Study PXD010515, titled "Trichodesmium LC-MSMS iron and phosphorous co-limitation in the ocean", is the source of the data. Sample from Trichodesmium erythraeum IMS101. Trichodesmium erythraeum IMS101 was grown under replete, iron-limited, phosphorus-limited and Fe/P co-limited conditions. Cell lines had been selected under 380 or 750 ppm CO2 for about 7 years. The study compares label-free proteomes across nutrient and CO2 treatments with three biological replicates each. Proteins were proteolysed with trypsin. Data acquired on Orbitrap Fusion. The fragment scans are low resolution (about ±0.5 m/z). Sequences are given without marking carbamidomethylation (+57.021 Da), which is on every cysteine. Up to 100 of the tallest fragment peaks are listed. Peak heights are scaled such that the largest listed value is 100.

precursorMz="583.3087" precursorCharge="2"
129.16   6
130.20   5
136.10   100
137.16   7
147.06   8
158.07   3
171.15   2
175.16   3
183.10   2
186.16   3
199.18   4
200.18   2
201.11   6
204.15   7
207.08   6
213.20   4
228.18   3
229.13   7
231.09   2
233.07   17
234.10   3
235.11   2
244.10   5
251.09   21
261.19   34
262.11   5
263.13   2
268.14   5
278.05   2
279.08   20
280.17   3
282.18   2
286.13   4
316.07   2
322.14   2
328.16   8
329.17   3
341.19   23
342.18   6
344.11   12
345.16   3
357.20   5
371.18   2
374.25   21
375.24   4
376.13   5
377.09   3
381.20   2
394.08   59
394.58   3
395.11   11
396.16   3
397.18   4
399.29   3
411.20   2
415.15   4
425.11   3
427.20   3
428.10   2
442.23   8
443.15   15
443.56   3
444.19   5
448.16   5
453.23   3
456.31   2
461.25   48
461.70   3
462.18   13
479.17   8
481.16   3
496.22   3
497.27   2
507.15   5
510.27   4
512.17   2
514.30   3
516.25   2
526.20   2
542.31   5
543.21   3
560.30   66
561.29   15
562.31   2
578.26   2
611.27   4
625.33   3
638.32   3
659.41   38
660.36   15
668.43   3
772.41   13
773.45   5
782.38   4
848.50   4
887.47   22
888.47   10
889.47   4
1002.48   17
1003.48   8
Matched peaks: 147.06 [y1+], 204.15 [y2+], 261.19 [y3+], 374.25 [y4+], 461.25 [y5+], 560.30 [y6+], 659.41 [y7+], 772.41 [y8+], 887.47 [y9+], 1002.48 [y10+], 279.08 [b2+], 394.08 [b3+], 507.15 [b4+], 244.10 [y3-NH3+], 357.20 [y4-NH3+], 443.15 [y5-H2O+], 542.31 [y6-H2O+], 376.13 [b3-H2O+], 251.09 [a2+], 479.17 [a4+], 375.24 [y4+ 13C], 561.29 [y6+ 13C], 660.36 [y7+ 13C], 773.45 [y8+ 13C], 888.47 [y9+ 13C], 1003.48 [y10+ 13C]
Top candidate: YDDLVVSLGGK
Probability correct: 99%
Chemical formula: C52H84N12O18
Calculated mass: 1164.6027 Da
Error: +0.2 ppm
Matched intensity: 54%
Cleavages seen: 10 of 10
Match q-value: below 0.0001
Protein: Histidine--tRNA ligase (hisS, Q118Q2)
Position in protein: 377-387
Species: Trichodesmium erythraeum
Neutral mass: 1164.603 Da
Stretches of unproven order: none